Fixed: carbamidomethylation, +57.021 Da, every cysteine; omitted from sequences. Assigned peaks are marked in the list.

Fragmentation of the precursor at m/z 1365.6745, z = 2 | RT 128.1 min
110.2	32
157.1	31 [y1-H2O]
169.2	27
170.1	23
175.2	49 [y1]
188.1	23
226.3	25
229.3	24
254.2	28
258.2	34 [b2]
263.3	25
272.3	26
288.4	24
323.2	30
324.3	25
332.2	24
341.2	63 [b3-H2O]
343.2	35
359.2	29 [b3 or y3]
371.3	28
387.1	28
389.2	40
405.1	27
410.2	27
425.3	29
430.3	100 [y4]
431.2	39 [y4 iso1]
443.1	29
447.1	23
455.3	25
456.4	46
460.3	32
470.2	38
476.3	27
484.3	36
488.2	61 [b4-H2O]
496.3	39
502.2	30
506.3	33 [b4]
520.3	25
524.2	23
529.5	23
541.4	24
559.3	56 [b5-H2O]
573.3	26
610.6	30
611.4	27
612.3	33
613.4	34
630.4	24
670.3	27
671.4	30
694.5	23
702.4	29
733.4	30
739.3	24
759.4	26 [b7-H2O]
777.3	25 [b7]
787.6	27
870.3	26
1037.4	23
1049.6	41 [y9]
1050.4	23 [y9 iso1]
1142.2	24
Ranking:
- EQTFASIAPYTLEETYEVLDAIAR - 75%
- PCRLSAPGVFIGCPPFGSM[Oxidation]ARPSPR - 10%
Measured neutral mass: 2729.334 Da

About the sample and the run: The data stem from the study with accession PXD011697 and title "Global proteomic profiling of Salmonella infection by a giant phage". The sample: organism: Salmonella enterica serovar Typhimurium; material: cells; medium: M9CA medium with glucose. Enzymatic digestion was performed using trypsin. Recorded on Orbitrap Fusion Lumos. Fragment m/z values are accurate only to about 0.5.